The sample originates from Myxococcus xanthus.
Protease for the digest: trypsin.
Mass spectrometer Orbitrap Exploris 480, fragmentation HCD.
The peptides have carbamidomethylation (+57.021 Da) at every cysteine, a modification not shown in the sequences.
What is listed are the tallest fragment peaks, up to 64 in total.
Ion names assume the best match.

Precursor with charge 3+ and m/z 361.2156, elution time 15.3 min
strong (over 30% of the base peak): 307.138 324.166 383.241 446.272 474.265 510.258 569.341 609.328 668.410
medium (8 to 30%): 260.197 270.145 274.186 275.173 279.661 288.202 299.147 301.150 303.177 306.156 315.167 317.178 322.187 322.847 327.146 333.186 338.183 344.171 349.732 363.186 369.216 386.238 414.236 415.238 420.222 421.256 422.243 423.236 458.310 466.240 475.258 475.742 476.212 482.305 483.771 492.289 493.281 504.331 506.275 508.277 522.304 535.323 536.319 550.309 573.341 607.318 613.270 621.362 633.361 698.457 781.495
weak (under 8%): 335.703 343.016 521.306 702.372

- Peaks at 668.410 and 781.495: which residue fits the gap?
  Observed difference: 113.085. Matching residue: leucine or isoleucine (L/I). Residue mass: 113.084.

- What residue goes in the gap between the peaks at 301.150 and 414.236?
  That is a gap of 113.086, so it matches leucine or isoleucine (L/I) (residue mass 113.084).

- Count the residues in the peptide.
  10 residues in total.

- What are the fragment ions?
  383.241 y3; 482.305 y4; 569.341 y5; 668.410 y6; 781.495 y7; 301.150 b3; 414.236 b4; 386.238 a4

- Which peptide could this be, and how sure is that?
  {"VSNLVSVHVK": 0.98}